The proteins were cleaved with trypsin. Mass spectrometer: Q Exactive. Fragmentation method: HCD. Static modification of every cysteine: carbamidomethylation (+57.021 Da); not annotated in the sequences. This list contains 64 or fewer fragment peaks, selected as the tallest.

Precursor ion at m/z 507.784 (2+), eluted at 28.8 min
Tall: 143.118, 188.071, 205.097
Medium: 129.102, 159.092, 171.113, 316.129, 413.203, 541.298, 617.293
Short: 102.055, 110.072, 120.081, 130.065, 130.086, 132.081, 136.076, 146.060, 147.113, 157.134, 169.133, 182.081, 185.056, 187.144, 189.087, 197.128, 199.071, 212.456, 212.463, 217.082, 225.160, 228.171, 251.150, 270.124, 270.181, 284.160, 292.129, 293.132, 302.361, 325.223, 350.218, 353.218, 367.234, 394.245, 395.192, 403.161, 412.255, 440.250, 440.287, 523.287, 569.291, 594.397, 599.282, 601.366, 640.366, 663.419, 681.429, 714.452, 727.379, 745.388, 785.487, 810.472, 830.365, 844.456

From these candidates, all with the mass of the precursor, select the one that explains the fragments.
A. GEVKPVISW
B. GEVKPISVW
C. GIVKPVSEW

GIVKPVSEW, choice C. Matched b and y ion counts: 3 for A, 2 for B and 9 for C.

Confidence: 99%
Marked peaks:
- imm. E, 102.055
- a2, 143.118
- imm. W, 159.092
- internal-PV-CO, 169.133
- b2, 171.113
- internal-SE-CO, 189.087
- internal-PV, 197.128
- internal-SE-H2O, 199.071
- y1, 205.097
- internal-SE, 217.082
- internal-VK, 228.171
- b3, 270.181
- internal-PVS, 284.160
- y2-H2O, 316.129
- internal-VKP, 325.223
- y3-H2O, 403.161
- internal-KPVS, 412.255
- internal-PVSE, 413.203
- b6, 594.397
- y5-H2O, 599.282
- y5, 617.293
- b7-H2O, 663.419
- b7, 681.429
- y6-H2O, 727.379
- y6, 745.388
- b8, 810.472
- y7, 844.456